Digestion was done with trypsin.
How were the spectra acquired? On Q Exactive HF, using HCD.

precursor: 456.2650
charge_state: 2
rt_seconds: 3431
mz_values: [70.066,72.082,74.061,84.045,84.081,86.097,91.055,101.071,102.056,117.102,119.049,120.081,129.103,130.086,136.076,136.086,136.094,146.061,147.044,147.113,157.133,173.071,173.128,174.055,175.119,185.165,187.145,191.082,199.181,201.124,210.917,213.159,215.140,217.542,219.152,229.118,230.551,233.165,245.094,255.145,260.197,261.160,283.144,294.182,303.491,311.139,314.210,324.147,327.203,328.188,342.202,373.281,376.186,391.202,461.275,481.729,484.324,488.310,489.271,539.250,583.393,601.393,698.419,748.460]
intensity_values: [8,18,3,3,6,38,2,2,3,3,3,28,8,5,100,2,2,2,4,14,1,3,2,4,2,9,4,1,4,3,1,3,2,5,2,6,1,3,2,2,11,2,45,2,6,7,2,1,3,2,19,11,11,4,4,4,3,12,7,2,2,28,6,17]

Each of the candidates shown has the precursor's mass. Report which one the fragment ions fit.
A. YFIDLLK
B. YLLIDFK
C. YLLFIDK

It is A, YFIDLLK.

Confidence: high
Explained peaks:
m/z 147.113: y1
m/z 260.197: y2
m/z 373.281: y3
m/z 488.310: y4
m/z 601.393: y5
m/z 748.460: y6
m/z 311.139: b2
m/z 539.250: b4
m/z 129.103: y1-18
m/z 130.086: y1-17
m/z 283.144: a2
m/z 201.124: int. ID-28
m/z 229.118: int. ID
m/z 233.165: int. FI-28
m/z 261.160: int. FI
m/z 342.202: int. IDL
m/z 376.186: int. FID
m/z 489.271: int. FIDL
m/z 84.081: immonium K-17
m/z 86.097: immonium L/I
m/z 120.081: immonium F
m/z 136.076: immonium Y